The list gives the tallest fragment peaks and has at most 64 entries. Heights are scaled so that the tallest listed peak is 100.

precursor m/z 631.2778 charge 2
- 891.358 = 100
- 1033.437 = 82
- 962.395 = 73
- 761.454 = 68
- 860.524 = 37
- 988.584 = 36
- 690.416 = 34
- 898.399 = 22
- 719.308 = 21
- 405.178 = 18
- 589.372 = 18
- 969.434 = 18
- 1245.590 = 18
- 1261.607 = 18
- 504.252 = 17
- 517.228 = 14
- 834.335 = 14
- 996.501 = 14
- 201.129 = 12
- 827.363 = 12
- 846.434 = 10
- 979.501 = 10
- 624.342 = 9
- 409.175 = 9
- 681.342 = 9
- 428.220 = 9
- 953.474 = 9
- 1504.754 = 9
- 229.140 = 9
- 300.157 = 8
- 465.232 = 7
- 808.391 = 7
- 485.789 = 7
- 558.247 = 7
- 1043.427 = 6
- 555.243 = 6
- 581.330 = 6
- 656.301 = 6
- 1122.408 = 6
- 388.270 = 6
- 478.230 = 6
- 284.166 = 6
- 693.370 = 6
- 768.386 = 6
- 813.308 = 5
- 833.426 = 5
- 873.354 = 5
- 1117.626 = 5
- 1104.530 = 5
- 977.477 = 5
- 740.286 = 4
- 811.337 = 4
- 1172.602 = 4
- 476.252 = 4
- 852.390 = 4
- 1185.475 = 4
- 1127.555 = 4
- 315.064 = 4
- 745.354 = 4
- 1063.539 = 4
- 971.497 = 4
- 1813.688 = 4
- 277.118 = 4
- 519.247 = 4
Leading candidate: DIAAGDYFDM(ox)K
Match probability: 99%
Runners-up: none found
Modified residues: oxidation on M10
Formula: C55H80N12O20S
Error: +6.2 ppm
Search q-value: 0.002
Measured neutral mass: 1260.541 Da
Order not fixed by the main ion series: D1-I2, Y7-F8, D9-K11
Ions assigned: y3 +DM(ox)K at 409.18, y5 +YF at 719.31, y6 +D at 834.34, y7 +G at 891.36, y8 +A at 962.40, y9 +A at 1033.44, y9++ at 517.23, b3 +DIA at 300.16, b5 +AG at 428.22, y2-NH3 at 277.12, y7-CH4SO at 827.36, y7-H2O at 873.35, y8-CH4SO at 898.40, y9-CH4SO at 969.43

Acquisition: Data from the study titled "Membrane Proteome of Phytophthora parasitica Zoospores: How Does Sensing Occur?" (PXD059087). Sample source (organism): Phytophthora nicotianae. Sample details: material: zoospore flagella membrane fraction; time: zoospore stage; medium: V8 liquid medium, then 2% water agar for 7 days, zoospores released in water; extract: membrane-enriched (Mem-PER), SDS-PAGE gel band in-gel tryptic digest. Protease for the digest: trypsin. MS used: timsTOF Pro.